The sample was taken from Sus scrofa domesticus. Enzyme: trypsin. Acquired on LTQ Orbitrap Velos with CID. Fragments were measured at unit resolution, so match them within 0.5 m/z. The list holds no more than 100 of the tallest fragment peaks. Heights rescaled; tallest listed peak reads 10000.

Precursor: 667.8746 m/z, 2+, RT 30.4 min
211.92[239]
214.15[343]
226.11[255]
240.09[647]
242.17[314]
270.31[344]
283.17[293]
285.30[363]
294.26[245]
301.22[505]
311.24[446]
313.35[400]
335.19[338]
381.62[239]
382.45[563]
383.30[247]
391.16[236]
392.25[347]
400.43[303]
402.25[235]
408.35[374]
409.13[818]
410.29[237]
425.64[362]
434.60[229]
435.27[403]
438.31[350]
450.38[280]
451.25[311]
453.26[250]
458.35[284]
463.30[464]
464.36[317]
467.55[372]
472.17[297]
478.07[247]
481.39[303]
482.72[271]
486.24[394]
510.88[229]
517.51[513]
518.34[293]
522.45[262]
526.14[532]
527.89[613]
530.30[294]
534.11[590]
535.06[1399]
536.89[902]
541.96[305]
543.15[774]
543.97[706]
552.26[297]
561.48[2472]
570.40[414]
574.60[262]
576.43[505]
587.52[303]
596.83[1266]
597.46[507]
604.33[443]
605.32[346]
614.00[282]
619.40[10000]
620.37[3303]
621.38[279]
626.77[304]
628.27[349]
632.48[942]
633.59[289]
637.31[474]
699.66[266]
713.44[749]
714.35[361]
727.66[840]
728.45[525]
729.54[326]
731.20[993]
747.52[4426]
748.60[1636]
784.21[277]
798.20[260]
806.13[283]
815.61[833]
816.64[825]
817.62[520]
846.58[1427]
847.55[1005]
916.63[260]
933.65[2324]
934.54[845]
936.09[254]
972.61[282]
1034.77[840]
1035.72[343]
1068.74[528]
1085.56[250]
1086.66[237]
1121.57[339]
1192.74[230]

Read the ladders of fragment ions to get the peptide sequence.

Precursor (2+) at m/z 667.8746: neutral mass 1333.735 Da.

y series read C-terminus first; origin at water plus a proton (19.018):
y? 409.13: +390.11 = residues left unassigned
y? 522.45: +113.32 = L/I
y? 619.40: +96.95 = P
y? 747.52: +128.12 = K/Q
y? 846.58: +99.06 = V
y? 933.65: +87.07 = S
y? 1034.77: +101.12 = T
y? 1192.74: +157.97 = maybe A + S, or G + T; order not shown
Subtracting the last y ion from MH+: 142.00 = a mass that would fit A + A

b ions, from the N-terminus, starting at a proton (1.007):
b? 214.15: +213.14 = maybe G + R, or N + V; order not shown
b? 301.22: +87.07 = S
b? 402.25: +101.03 = T

Across the two ladders, b 214.15 to the complement of y 1192.74: 71.14 = A

These steps get as far as {142.00}ASTSV(K/Q)PL{390.11}, leaving the gaps open. Read L as L or I.

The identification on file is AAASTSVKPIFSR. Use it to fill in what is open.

142.00 = AA (calculated 142.074)
390.11 = FSR (calculated 390.202)
Whole peptide: calculated 1333.735 Da, measured 1333.735.

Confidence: firm
Fragment matches:
- 409.13: y3
- 522.45: y4
- 619.40: y5
- 747.52: y6
- 846.58: y7
- 933.65: y8
- 1034.77: y9
- 561.48: y10^2
- 1192.74: y11
- 596.83: y11^2
- 632.48: y12^2
- 214.15: b3
- 301.22: b4
- 402.25: b5
- 392.25: y3-NH3
- 283.17: b4-H2O
- 570.40: b7-H2O
- 410.29: y3 iso1
- 620.37: y5 iso1
- 748.60: y6 iso1
- 847.55: y7 iso1
- 934.54: y8 iso1
- 1035.72: y9 iso1